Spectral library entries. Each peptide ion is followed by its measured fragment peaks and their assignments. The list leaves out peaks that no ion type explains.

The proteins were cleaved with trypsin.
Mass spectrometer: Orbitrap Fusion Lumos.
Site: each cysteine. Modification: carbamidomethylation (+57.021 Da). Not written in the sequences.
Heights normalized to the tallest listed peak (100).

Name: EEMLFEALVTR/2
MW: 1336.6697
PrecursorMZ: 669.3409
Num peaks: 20
102.054 3 a1
104.053 15 imm(M)
120.080 8 imm(F)
175.118 9 y1
231.098 14 a2
241.080 11 b2-H2O
259.091 44 b2
259.139 3 y2-NH3
276.165 8 y2
277.118 5 internal-FE
348.154 5 internal-FEA
372.121 18 b3-H2O
375.233 5 y3
390.130 11 b3
488.318 8 y4
559.353 31 y5
688.399 50 y6
835.466 100 y7
948.545 37 y8
1079.593 28 y9
Conf.: high

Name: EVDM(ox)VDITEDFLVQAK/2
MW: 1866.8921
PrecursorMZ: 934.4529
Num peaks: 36
120.081 10 imm(F)
129.102 9 y1-H2O
147.112 14 y1
201.123 39 a2
211.107 19 b2-H2O
218.149 27 y2
219.116 13 internal-M(ox)V-CO
228.133 11 internal-VQ
229.118 7 b2
247.111 7 internal-M(ox)V
263.070 100 internal-DM(ox)
263.102 12 internal-DF
299.171 8 internal-VQA
326.135 56 b3-H2O
328.197 40 y3-H2O
329.181 48 y3-NH3
344.145 30 b3
346.124 18 internal-TED
346.207 64 y3
362.136 39 internal-VDM(ox)
376.186 11 internal-DFL
392.148 7 internal-EDF
445.276 49 y4
473.168 82 b4-H2O
477.163 13 internal-DM(ox)VD
491.180 17 b4
493.191 14 internal-TEDF
558.360 22 y5
687.263 8 b6-H2O
705.428 31 y6
820.453 9 y7
949.498 27 y8
1050.544 73 y9
1163.619 14 y10
1278.659 67 y11
1377.727 16 y12
Conf.: high